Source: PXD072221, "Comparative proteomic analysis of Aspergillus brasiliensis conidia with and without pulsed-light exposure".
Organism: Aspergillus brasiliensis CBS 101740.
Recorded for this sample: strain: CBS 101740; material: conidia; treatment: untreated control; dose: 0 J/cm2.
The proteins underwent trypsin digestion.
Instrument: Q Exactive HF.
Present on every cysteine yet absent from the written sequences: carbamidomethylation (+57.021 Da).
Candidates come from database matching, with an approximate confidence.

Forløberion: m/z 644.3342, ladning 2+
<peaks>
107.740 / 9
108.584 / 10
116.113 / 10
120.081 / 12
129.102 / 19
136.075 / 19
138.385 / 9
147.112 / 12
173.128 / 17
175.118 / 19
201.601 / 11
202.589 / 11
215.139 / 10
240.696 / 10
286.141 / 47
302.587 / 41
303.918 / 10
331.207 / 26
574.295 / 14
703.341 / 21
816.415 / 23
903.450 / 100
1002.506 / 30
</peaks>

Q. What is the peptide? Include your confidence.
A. GDIVSLEQDGVR
Conf.: strong

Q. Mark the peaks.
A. 175.118 -> y1+, 331.207 -> y3+, 574.295 -> y5+, 703.341 -> y6+, 816.415 -> y7+, 903.450 -> y8+, 1002.506 -> y9+, 286.141 -> b3+